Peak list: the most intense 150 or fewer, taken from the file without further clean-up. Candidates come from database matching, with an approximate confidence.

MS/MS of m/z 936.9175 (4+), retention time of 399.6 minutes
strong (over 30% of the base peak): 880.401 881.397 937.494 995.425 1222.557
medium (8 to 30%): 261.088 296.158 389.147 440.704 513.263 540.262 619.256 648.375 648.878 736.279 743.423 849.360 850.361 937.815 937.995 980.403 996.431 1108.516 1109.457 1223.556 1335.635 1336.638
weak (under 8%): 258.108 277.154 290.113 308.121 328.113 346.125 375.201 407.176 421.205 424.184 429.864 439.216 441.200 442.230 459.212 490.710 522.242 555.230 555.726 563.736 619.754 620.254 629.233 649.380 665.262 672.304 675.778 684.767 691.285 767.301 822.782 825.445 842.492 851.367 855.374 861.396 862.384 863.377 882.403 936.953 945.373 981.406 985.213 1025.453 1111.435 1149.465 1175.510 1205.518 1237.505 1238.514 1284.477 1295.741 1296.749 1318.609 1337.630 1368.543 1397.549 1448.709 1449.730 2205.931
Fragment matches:
439.216 → y3
540.262 → y4
880.401 → y7
440.704 → y7^2+
995.425 → y8
1108.516 → y9
1222.557 → y10
1335.635 → y11
1448.709 → y12
1318.609 → y22^2+
736.279 → b6
849.360 → b7
980.403 → b8
490.710 → b8^2+
1109.457 → b9
555.230 → b9^2+
1237.505 → b10
619.256 → b10^2+
1368.543 → b11
684.767 → b11^2+
1205.518 → b20^2+
421.205 → y3-18
862.384 → y7-18
863.377 → y7-17
675.778 → b11-18^2+
258.108 → internal EQ
261.088 → internal ME
277.154 → internal YI
290.113 → internal YGS-18
308.121 → internal YGS
328.113 → internal EES-18
346.125 → internal EES
389.147 → internal MEQ
619.754 → b10^2+ isotope
620.254 → b10^2+ 2nd isotope
850.361 → b7 isotope
851.367 → b7 2nd isotope
881.397 → y7 isotope
882.403 → y7 2nd isotope
981.406 → b8 isotope
996.431 → y8 isotope
1223.556 → y10 isotope
1238.514 → b10 isotope
1336.638 → y11 isotope
Proposed peptide: M[Oxidation]KEESDIMEQMYGSYIDETILNLDPNETYEK
ID confidence: 0.90
PTMs: oxidation on M1 | Calculated monoisotopic mass: 3743.6416 Da | Error: -0.2 ppm | Share of listed intensity explained: 66% | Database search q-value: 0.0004 | Protein: MAGUK p55 subfamily member 2 (TRIADDRAFT_63748, B3RRY4) | Location: 506-536 | Neutral mass: 3743.641 Da | Order not fixed by the main ion series: M1-D6, Y12-T19, P25-E27, Y29-K31

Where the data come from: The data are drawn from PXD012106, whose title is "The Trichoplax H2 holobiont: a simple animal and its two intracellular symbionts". The sample comes from Trichoplax sp. H2. Sample conditions: material: whole animals. The proteins were cleaved with trypsin. Spectra from Q Exactive, fragmentation method HCD.